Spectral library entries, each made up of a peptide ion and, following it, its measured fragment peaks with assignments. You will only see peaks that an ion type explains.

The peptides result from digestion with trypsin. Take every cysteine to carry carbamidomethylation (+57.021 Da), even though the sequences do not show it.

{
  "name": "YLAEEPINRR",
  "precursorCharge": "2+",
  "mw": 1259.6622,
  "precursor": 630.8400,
  "peak_mz": [112.087,136.075,157.133,173.092,175.118,185.128,201.086,249.159,259.092,277.154,314.172,319.688,325.186,328.202,330.127,348.190,383.718,384.212,392.723,428.235,449.238,457.246,477.233,481.287,492.764,541.321,549.306,578.281,606.274,621.827,622.327,638.371,655.398,767.415,784.439,896.456,913.480,967.492,984.522,1080.577,1086.555],
  "rel": [15,81,6,6,49,7,13,100,3,51,3,5,3,51,7,22,5,3,41,7,4,8,7,12,30,3,20,3,4,6,11,37,33,15,8,15,5,43,22,7,7],
  "annotation": ["Imm-R-NH3","Imm-Y","int. LA-CO","int. AE-CO","y1","int. LA","int. AE","a2","int. EE","b2","int. LAE","y5-NH3++","int. PIN","y5++","int. AEE","b3","y6-H2O++","y6-NH3++","y6++","y3-NH3","a4","y7++","b4","int. PINR","y8++","y4-NH3","y9++","a5","b5","precursor-H2O++","precursor-NH3++","y5-NH3","y5","y6-NH3","y6","y7-NH3","y7","y8-NH3","y8","y9-NH3","b9"]
}
Assignment confidence: 0.99

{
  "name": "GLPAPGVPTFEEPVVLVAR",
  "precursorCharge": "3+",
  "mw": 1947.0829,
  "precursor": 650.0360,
  "peak_mz": [102.055,120.081,141.102,143.117,155.081,169.097,169.133,171.112,175.118,181.097,183.149,185.164,197.128,199.107,211.143,213.159,246.155,249.122,254.149,259.092,268.165,277.117,296.195,323.171,339.201,345.223,377.251,406.159,422.238,458.307,475.217,557.375,564.347,592.343,604.259,656.444,678.877,753.496,882.538,1011.580,1158.650,1259.693,1356.747],
  "rel": [14,55,9,21,14,16,21,17,24,8,5,7,18,8,4,5,7,7,21,5,14,8,7,9,7,13,21,5,28,26,14,41,5,12,17,15,8,100,20,12,10,5,10],
  "annotation": ["Imm-E","Imm-F","int. PA-CO","a2","int. PG","int. PA","int. VP-CO","b2","y1","int. PT-H2O","int. LP-CO","int. VL-CO","int. VP","int. PT","int. LP","int. VL","y2","int. TF","int. PGV","int. EE","b3","int. FE","int. PVV","int. PAPG","b4","y3","y7++","int. FEE","int. PAPGV","y4","int. PTFE","y5","a7","b7","int. PTFEE","y6","y12++","y7","y8","y9","y10","y11","y12"]
}
Assignment confidence: 0.99

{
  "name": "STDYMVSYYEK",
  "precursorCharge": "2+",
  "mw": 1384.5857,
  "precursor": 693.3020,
  "peak_mz": [104.053,129.102,130.086,136.075,147.112,161.092,171.076,187.107,189.087,217.081,231.115,251.102,258.144,276.154,279.097,286.102,293.112,295.110,304.113,410.136,414.165,439.181,439.217,467.176,543.206,602.281,689.313,788.379,919.420,1082.484,1197.513],
  "rel": [9,60,14,94,35,56,73,9,50,10,8,49,22,27,22,72,13,10,67,20,14,18,55,14,8,32,100,81,81,34,39],
  "annotation": ["Imm-M","y1-H2O","y1-NH3","Imm-Y","y1","a2","b2-H2O","int. VS","b2","int. TD","int. MV","int. SY","y2-H2O","y2","int. DY","b3-H2O","int. YE","int. YM","b3","int. DYM","int. SYY","a4","y3","b4","int. SYYE","y4","y5","y6","y7","y8","y9"]
}
Assignment confidence: 0.99

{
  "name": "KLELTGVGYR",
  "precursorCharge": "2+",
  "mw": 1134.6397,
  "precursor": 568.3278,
  "peak_mz": [101.108,102.055,136.075,158.092,159.076,175.118,187.144,197.128,214.191,215.138,224.175,225.159,242.185,243.133,353.217,354.201,371.227,378.176,395.202,494.269,551.292,559.320,559.815,585.359,652.339,765.423,876.452,894.465,1007.549],
  "rel": [7,3,11,5,3,24,3,3,4,8,6,6,9,7,8,4,7,4,6,3,26,2,6,2,43,44,9,100,67],
  "annotation": ["a1","Imm-E","Imm-Y","y1-NH3","int. TG","y1","int. LT-CO","int. LT-H2O","a2","int. LT","b2-H2O","b2-NH3","b2","int. LE","b3-H2O","b3-NH3","b3","y3-NH3","y3","y4","y5","precursor-H2O++","precursor-NH3++","b5","y6","y7","y8-H2O","y8","y9"]
}
Assignment confidence: 0.99

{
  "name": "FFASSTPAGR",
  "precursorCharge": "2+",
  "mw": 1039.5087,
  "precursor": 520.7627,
  "peak_mz": [112.087,120.081,141.102,158.092,159.076,169.097,175.119,191.118,214.130,219.113,226.118,267.149,295.143,366.180,383.203,400.229,501.277,588.309,657.328,675.341,728.367,746.378,893.446],
  "rel": [2,100,1,3,2,2,15,3,2,3,1,67,26,4,8,16,8,17,2,39,5,89,9],
  "annotation": ["Imm-R-NH3","Imm-F","int. PA-CO","y1-NH3","int. AS","int. PA","y1","int. FA-CO","y2-H2O","int. FA","int. PAG","a2","b2","b3","y4-NH3","y4","y5","y6","y7-H2O","y7","y8-H2O","y8","y9"]
}
Assignment confidence: 0.99